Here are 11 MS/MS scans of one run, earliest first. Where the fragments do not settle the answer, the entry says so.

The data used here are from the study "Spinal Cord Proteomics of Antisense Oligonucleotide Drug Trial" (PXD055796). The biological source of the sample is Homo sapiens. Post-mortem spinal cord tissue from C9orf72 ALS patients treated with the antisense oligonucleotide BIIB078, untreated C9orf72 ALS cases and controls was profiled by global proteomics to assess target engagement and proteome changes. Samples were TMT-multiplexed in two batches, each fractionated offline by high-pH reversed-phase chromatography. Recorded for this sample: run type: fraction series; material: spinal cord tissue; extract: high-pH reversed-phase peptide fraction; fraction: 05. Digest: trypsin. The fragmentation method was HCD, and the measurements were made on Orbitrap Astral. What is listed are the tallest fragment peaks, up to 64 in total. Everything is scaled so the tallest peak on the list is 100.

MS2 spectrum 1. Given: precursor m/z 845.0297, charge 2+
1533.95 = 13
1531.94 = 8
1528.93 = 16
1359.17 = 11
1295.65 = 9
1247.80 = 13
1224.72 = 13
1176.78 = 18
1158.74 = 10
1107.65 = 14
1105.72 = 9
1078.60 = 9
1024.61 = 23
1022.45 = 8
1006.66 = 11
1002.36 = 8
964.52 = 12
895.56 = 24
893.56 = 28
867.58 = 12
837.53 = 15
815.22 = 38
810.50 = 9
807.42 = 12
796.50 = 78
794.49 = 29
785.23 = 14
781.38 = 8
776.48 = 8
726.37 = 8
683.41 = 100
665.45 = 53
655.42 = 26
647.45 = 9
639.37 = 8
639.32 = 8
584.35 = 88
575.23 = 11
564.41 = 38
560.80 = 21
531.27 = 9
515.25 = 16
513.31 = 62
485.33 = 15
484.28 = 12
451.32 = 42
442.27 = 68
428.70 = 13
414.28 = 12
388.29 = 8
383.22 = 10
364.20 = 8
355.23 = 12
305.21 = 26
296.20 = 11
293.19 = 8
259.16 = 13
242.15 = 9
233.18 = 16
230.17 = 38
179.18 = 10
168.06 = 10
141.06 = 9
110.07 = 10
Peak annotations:
Imm-H: 110.07
int. AAV: 242.15
cleaved tag: 305.21
int. AAVL: 355.23
a1: 414.28
b1: 442.27
y1: 451.32
b2: 513.31
y2: 564.41
b3: 584.35
y3-H2O: 647.45
a4: 655.42
y3: 665.45
b4: 683.41
y4-H2O: 776.48
y4: 794.49
b5: 796.50
y5: 893.56
b6: 895.56
b7: 1024.61
y7: 1105.72
b8-H2O: 1107.65
y8-H2O: 1158.74
y9: 1247.80
Assignment: (tmtpro)-HAAVLVETIK(tmtpro)
Match confidence: 99%

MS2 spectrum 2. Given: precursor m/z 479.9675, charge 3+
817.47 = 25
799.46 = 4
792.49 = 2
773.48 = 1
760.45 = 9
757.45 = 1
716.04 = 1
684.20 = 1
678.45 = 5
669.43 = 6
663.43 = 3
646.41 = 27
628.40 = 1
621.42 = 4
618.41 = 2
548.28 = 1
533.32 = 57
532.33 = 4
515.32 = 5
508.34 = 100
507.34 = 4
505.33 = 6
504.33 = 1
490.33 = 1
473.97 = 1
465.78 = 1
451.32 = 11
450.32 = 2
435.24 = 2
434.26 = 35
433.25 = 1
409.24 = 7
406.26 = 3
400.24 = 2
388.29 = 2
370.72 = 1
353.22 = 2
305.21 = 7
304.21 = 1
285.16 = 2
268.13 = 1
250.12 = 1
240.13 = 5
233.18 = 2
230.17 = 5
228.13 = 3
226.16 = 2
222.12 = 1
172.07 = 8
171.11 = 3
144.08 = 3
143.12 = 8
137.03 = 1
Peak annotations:
int. GL-CO: 143.12
int. NG-CO: 144.08
int. GL: 171.11
int. NG: 172.07
y1 2+: 226.16
int. LN: 228.13
int. LNG: 285.16
cleaved tag: 305.21
a1: 406.26
b1: 434.26
y1: 451.32
prec-H2O 3+: 473.97
y2-H2O: 490.33
a2: 505.33
y2: 508.34
b2-H2O: 515.32
b2: 533.32
a3: 618.41
y3: 621.42
b3-H2O: 628.40
b3: 646.41
y4: 678.45
b4: 760.45
y5: 792.49
b5-H2O: 799.46
b5: 817.47
Assignment: (tmtpro)-EVLNGLGK(tmtpro)
Match confidence: 99%

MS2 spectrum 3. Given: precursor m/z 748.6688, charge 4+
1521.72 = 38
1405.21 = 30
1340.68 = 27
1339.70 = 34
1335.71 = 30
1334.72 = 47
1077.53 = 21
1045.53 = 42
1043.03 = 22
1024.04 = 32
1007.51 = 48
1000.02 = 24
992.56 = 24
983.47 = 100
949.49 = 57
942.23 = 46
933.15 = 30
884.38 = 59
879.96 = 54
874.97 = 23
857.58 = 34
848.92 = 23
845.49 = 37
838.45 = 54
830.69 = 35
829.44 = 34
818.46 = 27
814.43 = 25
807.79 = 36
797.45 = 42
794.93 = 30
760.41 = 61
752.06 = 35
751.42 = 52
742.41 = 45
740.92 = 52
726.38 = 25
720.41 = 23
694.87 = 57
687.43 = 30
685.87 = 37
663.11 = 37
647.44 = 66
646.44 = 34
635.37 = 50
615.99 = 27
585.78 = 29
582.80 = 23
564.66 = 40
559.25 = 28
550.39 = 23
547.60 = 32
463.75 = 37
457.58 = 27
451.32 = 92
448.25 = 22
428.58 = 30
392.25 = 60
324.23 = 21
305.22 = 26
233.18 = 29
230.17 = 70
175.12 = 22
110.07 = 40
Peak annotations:
y3 2+: 324.23
y1: 451.32
y2: 550.39
y3: 647.44
b11-H2O 2+: 685.87
b11 2+: 694.87
b12-H2O 2+: 742.41
b12 2+: 751.42
b13 2+: 794.93
b14-H2O 2+: 829.44
b14 2+: 838.45
y5: 857.58
b15-H2O 2+: 879.96
Assignment: (tmtpro)-GRPALASQESSLSSTSPSSPLPVK(tmtpro)
Match confidence: 90%

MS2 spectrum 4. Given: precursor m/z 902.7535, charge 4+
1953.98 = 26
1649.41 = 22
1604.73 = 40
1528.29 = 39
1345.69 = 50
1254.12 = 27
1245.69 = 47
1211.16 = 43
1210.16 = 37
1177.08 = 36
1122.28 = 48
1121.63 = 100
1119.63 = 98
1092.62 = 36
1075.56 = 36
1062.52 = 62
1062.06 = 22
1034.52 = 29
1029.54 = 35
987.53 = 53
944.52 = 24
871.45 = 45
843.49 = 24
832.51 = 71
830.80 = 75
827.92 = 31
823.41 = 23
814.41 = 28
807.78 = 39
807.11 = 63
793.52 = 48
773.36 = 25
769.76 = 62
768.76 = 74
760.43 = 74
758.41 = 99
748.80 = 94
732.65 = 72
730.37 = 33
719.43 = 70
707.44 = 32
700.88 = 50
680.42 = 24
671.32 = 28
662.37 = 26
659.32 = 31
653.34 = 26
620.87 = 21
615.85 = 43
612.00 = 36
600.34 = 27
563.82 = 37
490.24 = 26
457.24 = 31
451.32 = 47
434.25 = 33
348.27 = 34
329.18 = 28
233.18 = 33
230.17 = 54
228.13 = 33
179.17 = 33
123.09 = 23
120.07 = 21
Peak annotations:
y1: 451.32
b4 2+: 563.82
y3: 680.42
y4: 793.52
y7: 1119.63
Assignment: (tmtpro)-K(tmtpro)MEEIC(cam)GGDK(tmtpro)PFLAPNDLQTK(tmtpro)
Match confidence: 90%

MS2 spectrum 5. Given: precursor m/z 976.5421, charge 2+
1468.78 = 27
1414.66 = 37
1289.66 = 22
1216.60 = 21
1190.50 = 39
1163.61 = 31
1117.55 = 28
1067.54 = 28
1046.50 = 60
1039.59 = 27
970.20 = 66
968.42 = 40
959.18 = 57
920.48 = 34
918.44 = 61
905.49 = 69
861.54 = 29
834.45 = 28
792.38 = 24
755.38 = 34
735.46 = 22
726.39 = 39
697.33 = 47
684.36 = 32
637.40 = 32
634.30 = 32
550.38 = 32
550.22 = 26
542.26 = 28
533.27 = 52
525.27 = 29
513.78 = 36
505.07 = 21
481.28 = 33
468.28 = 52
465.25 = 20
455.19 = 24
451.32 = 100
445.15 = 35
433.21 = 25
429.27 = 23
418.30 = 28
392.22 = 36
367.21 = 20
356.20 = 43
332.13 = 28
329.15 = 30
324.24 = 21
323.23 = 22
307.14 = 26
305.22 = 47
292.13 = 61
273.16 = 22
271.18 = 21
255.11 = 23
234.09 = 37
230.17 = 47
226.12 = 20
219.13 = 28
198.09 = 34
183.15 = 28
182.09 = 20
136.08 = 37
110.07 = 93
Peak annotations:
Imm-Y: 136.08
cleaved tag: 305.22
y1: 451.32
b1: 468.28
y2: 637.40
b3: 684.36
b4: 755.38
b5: 918.44
b6: 1046.50
b7: 1117.55
b8: 1216.60
Assignment: (tmtpro)-YESAYQAVVWK(tmtpro)
Match confidence: 99%

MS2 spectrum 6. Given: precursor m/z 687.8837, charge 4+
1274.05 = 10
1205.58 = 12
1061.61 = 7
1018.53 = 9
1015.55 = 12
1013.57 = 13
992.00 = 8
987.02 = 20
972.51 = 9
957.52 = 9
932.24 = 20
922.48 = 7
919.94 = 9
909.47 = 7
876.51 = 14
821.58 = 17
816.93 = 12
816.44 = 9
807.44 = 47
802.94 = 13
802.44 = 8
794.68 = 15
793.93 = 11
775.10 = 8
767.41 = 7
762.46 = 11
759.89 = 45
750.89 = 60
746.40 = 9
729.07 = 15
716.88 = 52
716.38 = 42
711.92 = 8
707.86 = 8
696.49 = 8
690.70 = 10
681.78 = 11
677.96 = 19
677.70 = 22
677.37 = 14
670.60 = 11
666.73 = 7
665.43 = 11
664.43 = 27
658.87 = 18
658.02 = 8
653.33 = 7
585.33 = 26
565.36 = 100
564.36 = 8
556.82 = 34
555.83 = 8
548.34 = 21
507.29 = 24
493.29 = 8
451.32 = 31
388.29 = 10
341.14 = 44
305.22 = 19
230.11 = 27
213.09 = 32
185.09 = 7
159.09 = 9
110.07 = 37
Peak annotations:
Imm-H: 110.07
int. PD-CO: 185.09
int. PD: 213.09
cleaved tag: 305.22
int. PDQ: 341.14
y1: 451.32
b7 2+: 507.29
y2-NH3: 548.34
b8 2+: 556.82
y2: 565.36
b9 2+: 585.33
b10 2+: 658.87
y3: 664.43
b11-NH3 2+: 707.86
b11 2+: 716.38
b11 2+ M+1: 716.88
b12-H2O 2+: 750.89
b12 2+: 759.89
b13-H2O 2+: 807.44
b13 2+: 816.44
b13 2+ M+1: 816.93
b6: 876.51
b15 2+: 922.48
b7: 1013.57
Assignment: (tmtpro)-NLSLSGHVGFDSLPDQLVNK(tmtpro)
Match confidence: 99%

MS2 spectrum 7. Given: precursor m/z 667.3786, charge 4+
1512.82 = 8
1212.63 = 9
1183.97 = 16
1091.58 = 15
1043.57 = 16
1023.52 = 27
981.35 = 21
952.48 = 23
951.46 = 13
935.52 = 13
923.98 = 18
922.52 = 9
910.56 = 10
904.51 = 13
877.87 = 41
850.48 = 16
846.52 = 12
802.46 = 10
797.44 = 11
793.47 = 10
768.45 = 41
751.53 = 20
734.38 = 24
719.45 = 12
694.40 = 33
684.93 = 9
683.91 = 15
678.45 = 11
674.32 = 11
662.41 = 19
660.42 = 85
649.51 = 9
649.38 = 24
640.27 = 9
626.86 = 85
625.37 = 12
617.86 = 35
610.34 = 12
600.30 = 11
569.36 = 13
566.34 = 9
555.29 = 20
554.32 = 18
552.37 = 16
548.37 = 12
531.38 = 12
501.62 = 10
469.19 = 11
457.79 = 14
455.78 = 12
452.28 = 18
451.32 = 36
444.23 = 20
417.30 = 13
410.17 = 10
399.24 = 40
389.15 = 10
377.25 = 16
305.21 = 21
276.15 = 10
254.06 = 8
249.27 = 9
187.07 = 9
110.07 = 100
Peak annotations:
Imm-H: 110.07
cleaved tag: 305.21
b4 2+: 399.24
y1: 451.32
b5 2+: 455.78
b10 3+: 501.62
b2: 531.38
y2: 566.34
b7 2+: 569.36
b8-H2O 2+: 617.86
b8 2+: 626.86
b3: 660.42
y3: 694.40
y4: 793.47
y5-H2O: 904.51
b5: 910.56
y5: 922.52
y13 2+: 935.52
Assignment: (tmtpro)-ILEHLLNDLHLEEVQDK(tmtpro)
Match confidence: 99%

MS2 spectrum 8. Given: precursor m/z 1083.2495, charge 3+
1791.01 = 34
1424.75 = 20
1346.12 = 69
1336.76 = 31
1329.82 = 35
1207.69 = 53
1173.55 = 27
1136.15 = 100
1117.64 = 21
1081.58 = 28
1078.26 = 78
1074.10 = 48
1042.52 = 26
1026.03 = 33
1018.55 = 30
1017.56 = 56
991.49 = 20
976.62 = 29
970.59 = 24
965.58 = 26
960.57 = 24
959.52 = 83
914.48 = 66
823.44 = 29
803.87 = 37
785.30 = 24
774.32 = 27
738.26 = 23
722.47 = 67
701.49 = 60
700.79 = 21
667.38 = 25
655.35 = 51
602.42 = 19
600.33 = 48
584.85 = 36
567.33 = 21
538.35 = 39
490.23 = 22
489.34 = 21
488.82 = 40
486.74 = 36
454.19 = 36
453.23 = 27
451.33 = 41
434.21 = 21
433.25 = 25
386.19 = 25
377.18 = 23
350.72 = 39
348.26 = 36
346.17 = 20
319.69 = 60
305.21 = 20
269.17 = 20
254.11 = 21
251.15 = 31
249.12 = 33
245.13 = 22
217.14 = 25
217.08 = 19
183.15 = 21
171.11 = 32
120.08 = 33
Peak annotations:
Imm-F: 120.08
cleaved tag: 305.21
int. PTF: 346.17
a1: 348.26
y1: 451.33
b2: 489.34
y2: 538.35
y8 2+: 584.85
b3: 602.42
b4: 701.49
y4: 722.47
y14 2+: 914.48
y6: 970.59
b7: 976.62
y10-H2O: 1336.76
Assignment: (tmtpro)-ALIVFGAEVDTPNDFGETPTFLASK(tmtpro)
Match confidence: 90%

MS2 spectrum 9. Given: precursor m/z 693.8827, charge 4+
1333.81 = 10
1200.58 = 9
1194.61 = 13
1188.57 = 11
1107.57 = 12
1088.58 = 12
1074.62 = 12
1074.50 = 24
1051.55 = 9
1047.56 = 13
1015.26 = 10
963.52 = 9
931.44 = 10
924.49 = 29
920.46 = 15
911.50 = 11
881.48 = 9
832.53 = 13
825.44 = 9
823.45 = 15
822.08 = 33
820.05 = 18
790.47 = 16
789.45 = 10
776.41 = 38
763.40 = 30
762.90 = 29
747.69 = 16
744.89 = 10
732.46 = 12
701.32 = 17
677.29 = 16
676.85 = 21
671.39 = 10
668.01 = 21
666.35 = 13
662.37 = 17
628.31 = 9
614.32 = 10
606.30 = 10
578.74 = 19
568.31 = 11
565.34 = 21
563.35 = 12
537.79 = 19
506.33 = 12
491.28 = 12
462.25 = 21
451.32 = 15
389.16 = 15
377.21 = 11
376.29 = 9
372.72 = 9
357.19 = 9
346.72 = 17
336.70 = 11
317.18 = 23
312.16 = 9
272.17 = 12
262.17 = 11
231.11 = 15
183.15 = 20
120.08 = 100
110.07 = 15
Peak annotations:
Imm-H: 110.07
Imm-F: 120.08
a1: 376.29
y1: 451.32
b3: 662.37
y10 2+: 762.90
y10 2+ M+1: 763.40
b4: 776.41
y15-NH3 2+: 1047.56
Assignment: (tmtpro)-VEENFVILFSDLTMHELK(tmtpro)
Match confidence: 60%

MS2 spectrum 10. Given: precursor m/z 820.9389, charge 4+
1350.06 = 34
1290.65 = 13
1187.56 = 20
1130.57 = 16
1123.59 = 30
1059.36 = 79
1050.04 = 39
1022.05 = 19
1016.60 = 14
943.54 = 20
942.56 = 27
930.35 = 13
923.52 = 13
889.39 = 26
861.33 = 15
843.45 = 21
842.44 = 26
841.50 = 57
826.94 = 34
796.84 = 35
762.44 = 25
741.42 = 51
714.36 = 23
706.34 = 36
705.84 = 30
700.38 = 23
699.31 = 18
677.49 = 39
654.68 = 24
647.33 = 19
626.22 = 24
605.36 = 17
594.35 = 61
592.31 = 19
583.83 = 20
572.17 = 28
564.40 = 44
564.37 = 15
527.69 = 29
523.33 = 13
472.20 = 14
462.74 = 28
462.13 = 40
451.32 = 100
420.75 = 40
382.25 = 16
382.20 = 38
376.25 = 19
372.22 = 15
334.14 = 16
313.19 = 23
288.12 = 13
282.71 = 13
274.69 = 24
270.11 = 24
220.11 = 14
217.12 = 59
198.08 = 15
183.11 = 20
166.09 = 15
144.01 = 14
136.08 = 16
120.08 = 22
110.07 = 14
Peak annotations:
Imm-F: 120.08
y2 2+: 282.71
int. QIA: 313.19
int. FAD: 334.14
b1: 376.25
y1: 451.32
int. C(cam)GED: 462.13
int. DDQI: 472.20
b2: 523.33
y2: 564.40
b3: 594.35
y3: 677.49
b4: 741.42
b6-H2O: 923.52
Assignment: (tmtpro)-AFAFVTFADDQIAQSLC(cam)GEDLIIK(tmtpro)
Match confidence: 90%

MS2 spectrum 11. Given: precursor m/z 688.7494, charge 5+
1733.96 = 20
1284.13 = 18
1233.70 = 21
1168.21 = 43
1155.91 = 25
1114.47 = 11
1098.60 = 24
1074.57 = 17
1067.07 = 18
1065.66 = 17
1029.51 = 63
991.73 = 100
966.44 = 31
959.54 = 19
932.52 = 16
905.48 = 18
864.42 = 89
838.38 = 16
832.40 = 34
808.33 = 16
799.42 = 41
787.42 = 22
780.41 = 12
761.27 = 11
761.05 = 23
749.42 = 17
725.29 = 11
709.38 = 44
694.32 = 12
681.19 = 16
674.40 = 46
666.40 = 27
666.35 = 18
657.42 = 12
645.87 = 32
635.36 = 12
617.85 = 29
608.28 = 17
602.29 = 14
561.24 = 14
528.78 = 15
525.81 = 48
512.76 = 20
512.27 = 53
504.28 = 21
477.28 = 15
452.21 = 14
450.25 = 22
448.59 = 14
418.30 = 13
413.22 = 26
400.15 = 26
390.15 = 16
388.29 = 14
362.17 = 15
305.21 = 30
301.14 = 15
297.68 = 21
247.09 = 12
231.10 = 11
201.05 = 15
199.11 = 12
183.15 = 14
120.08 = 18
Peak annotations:
Imm-F: 120.08
cleaved tag: 305.21
y4: 504.28
y9-H2O 2+: 528.78
b4: 709.38
b5: 780.41
y7: 864.42
y9: 1074.57
b14: 1733.96
Assignment: (tmtpro)-AFADALEVIPMALSENSGMNPIQTMTEVR
Match confidence: 60%